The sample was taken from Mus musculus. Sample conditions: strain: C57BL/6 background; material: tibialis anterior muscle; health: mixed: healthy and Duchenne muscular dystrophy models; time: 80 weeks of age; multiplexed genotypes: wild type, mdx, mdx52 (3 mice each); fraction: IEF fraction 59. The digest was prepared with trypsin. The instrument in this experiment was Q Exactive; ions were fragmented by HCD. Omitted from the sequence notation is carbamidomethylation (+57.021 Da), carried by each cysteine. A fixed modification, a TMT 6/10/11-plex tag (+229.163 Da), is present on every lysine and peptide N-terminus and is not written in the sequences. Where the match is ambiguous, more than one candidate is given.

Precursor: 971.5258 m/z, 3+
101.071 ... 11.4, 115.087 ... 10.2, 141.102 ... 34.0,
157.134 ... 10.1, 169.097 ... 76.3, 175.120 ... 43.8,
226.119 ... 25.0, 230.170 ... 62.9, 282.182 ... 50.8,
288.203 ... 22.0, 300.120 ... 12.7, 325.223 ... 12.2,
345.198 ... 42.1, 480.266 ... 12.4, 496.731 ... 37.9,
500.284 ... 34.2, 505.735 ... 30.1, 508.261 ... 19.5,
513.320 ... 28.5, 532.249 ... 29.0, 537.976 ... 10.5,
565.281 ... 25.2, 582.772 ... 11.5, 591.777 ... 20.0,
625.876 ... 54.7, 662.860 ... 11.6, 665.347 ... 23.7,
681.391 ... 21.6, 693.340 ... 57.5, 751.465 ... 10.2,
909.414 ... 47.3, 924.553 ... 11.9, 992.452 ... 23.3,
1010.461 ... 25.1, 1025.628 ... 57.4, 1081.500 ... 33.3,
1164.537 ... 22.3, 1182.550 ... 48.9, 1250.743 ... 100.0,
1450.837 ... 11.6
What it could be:
#1 DYGQSETATPALAQPQPAKPVER (prob. 0.99)
Modifications: only the fixed ones
Theoretical neutral mass: 2911.5445 Da
Error: +3.8 ppm
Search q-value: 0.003
Neutral mass: 2911.556 Da
Order not shown by the fragments: S5-E6, P10-Q14, P15-Q16, P17-K19, P20-E22
Fragment ions:
  101.071 imm Q
  141.102 int. PA-28
  169.097 int. PA
  175.120 y1
  226.119 int. QP
  230.170 intact tag
  282.182 int. PAL
  345.198 b1
  480.266 a2
  500.284 y4
  508.261 b2
  513.320 y7^2
  565.281 b3
  625.876 y9^2
  665.347 a4
  681.391 y10-17^2
  693.340 b4
  751.465 int. PQPAK
  909.414 b6
  992.452 b7-18
  1010.461 b7
  1025.628 y7
  1081.500 b8
  1164.537 b9-18
  1182.550 b9
  1250.743 y9